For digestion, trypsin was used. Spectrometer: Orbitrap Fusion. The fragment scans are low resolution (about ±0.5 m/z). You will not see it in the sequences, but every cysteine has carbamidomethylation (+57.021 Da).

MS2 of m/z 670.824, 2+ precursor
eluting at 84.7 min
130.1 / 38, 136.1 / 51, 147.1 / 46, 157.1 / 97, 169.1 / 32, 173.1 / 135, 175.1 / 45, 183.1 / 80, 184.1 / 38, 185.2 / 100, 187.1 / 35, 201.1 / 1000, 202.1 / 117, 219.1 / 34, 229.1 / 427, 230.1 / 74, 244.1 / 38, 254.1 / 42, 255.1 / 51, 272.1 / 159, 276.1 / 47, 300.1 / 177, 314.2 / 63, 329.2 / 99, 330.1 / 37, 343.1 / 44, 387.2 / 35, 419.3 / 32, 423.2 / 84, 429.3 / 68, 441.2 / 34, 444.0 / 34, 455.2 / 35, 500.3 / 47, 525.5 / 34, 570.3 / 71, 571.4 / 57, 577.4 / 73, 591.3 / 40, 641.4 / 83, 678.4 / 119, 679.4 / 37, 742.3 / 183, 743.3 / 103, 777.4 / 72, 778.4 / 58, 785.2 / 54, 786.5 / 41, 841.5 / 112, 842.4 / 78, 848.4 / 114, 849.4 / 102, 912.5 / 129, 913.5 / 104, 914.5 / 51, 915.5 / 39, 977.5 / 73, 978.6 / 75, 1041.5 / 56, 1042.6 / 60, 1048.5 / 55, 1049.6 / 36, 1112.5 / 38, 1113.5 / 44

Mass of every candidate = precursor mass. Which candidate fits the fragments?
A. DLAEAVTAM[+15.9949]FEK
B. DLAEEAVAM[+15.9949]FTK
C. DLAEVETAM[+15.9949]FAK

A, that is, DLAEAVTAM[+15.9949]FEK. Matches among the b and y ions: 14 for A, 7 for B and 8 for C.

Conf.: 99%
Peak identities:
130.1,y1-NH3
147.1,y1
201.1,a2
229.1,b2
272.1,a3
276.1,y2
300.1,b3
423.2,y3
429.3,b4
500.3,b5
570.3,y4
641.4,y5
742.3,y6
743.3,y6 iso1
841.5,y7
842.4,y7 iso1
912.5,y8
1041.5,y9
1112.5,y10